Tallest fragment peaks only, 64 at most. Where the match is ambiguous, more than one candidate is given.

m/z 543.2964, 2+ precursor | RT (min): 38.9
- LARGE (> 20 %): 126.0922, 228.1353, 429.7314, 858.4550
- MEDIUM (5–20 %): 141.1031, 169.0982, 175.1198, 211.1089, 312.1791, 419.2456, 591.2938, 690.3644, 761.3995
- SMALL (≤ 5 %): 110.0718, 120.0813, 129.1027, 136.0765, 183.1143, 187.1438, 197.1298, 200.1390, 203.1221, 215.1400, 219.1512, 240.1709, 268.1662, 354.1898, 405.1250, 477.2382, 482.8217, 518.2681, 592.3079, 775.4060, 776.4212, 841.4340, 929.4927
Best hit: [Acetyl]-GKPAVGDMLR
How sure: almost certain
Mods: acetylation on the N-terminus
Theoretical neutral mass: 1084.5699 Da
Mass error: +7.7 ppm
Matched intensity: 73%
Backbone bonds with an ion: 6 of 9
Protein match: FMR1-interacting protein NUFIP2 (NUFIP2, Q7Z417)
Measured neutral mass: 1084.578 Da
What each peak is:
PA-28 internal	141.1031
PA internal	169.0982
y1	175.1198
a2	200.1390
b2-17	211.1089
b2	228.1353
PAV internal	268.1662
y3	419.2456
y8^2+	429.7314
y5	591.2938
y6	690.3644
y7	761.3995
y8-17	841.4340
y8	858.4550

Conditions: The sample was obtained from Homo sapiens. The protease used was trypsin. Fragmented using HCD.